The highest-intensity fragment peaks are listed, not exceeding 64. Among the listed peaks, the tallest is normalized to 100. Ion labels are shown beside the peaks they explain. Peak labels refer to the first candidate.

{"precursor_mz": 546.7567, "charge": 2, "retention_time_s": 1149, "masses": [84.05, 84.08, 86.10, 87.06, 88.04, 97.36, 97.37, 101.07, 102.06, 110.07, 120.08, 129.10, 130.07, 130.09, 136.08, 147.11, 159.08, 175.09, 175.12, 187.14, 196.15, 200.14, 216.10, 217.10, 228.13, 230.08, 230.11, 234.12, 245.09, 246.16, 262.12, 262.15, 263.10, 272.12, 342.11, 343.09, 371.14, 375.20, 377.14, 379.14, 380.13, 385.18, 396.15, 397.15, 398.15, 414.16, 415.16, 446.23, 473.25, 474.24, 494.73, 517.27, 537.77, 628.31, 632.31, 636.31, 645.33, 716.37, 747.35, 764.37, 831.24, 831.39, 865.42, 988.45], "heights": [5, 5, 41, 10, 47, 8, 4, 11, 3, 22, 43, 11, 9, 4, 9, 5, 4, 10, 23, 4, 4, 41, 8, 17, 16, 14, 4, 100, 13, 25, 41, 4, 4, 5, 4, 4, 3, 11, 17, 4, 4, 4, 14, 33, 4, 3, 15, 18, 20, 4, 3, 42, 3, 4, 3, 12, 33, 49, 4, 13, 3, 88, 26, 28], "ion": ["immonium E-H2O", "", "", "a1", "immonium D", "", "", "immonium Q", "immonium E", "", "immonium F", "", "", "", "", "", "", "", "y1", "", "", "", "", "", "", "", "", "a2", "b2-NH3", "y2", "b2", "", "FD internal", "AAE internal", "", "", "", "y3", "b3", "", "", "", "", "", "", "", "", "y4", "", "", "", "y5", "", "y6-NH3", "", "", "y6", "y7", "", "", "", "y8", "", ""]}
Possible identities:
* NFDAQAAEAR	very strong
Error: -0.7 ppm; Matched intensity: 56%; Source protein: Valine--tRNA ligase (valS, A1B4H8); Position in protein: 6-15; Observed mass: 1091.499 Da
Probably co-isolated: NLTQYPNSR/2 at m/z 546.78, with b2 228.13, y2 262.15, y4 473.25, y5 636.31, y6 764.37, y7 865.42

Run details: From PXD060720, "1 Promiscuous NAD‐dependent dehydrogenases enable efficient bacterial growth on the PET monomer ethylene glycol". The origin of the sample is Paracoccus denitrificans SD1. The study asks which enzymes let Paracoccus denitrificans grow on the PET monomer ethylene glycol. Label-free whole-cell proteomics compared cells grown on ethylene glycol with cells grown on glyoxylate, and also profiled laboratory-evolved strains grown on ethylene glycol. Sample conditions: material: cells. Proteins were subjected to digestion with trypsin. Fragmentation: HCD; instrument: Orbitrap Exploris 480.